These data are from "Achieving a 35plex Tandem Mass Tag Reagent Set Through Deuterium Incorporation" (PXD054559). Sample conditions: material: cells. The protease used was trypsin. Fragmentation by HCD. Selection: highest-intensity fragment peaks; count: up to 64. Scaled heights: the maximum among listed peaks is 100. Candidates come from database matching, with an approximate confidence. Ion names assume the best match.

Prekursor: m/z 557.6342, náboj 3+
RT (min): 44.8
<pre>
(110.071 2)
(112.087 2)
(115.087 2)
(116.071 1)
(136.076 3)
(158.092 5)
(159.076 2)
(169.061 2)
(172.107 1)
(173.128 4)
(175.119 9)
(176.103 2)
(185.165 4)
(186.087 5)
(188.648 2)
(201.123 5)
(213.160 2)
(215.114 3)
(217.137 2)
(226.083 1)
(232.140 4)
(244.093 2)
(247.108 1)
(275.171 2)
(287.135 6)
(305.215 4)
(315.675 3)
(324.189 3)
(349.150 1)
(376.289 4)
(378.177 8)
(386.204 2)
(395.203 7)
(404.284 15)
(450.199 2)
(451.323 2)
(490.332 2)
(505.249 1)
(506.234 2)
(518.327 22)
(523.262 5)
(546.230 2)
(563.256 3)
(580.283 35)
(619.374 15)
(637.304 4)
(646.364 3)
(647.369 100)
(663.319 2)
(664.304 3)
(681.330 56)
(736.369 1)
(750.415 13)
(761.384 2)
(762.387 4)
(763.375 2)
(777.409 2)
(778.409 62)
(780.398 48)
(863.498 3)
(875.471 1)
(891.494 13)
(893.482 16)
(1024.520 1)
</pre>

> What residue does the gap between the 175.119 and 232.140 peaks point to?
With a residue mass of 57.021, glycine (G) matches the gap of 57.021.

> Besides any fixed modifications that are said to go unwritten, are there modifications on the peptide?
Yes (a TMTpro tag on the N-terminus).

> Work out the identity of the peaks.
175.119 is y1 +R; 232.140 is y2 +G; 395.203 is y3 +Y; 523.262 is y4 +Q; 580.283 is y5 +G; 681.330 is y6 +T; 780.398 is y7 +V; 893.482 is y8 +I; 1024.520 is y9 +M; 404.284 is b1 +(tmtpro)-V; 518.327 is b2 +N; 647.369 is b3 +E; 778.409 is b4 +M; 891.494 is b5 +I; 158.092 is y1-NH3; 215.114 is y2-NH3; 378.177 is y3-NH3; 505.249 is y4-H2O; 506.234 is y4-NH3; 563.256 is y5-NH3; 663.319 is y6-H2O; 664.304 is y6-NH3; 762.387 is y7-H2O; 763.375 is y7-NH3; 875.471 is y8-H2O; 761.384 is b4-NH3; 376.289 is a1; 490.332 is a2; 619.374 is a3; 750.415 is a4; 863.498 is a5; 159.076 is int(TG); 173.128 is int(VT-CO); 185.165 is int(IV-CO); 186.087 is int(GQ); 201.123 is int(VT); 213.160 is int(IV); 226.083 is int(NE-H2O); 244.093 is int(NE); 287.135 is int(TGQ); 349.150 is int(GQY); 386.204 is int(VTGQ); 450.199 is int(TGQY); 112.087 is R-NH3 immonium; 136.076 is Y immonium; 305.215 is intact tag

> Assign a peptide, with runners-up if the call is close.
(tmtpro)-VNEMIVTGQYGR
Match confidence: very strong, 99%